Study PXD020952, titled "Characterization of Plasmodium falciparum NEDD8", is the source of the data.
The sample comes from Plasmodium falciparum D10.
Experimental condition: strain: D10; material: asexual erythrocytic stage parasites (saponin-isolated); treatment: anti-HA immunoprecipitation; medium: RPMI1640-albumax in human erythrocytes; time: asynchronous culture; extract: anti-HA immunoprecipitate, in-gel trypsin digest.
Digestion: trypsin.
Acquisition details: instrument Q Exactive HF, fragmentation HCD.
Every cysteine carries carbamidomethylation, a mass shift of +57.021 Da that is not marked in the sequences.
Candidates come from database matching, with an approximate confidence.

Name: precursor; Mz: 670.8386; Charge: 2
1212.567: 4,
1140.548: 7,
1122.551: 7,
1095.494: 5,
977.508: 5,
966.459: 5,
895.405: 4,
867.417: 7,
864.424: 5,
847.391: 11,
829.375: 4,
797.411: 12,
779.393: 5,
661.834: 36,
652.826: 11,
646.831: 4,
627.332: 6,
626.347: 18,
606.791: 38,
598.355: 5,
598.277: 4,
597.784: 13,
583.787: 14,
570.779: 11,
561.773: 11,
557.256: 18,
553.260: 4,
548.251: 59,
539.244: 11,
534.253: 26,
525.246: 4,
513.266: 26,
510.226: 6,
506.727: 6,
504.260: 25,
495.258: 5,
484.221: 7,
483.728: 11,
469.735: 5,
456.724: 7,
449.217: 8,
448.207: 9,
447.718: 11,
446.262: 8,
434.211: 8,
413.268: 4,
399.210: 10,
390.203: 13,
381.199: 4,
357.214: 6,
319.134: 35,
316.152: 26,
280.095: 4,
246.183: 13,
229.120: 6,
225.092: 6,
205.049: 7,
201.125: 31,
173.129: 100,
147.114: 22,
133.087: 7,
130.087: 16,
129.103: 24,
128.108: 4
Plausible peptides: unassigned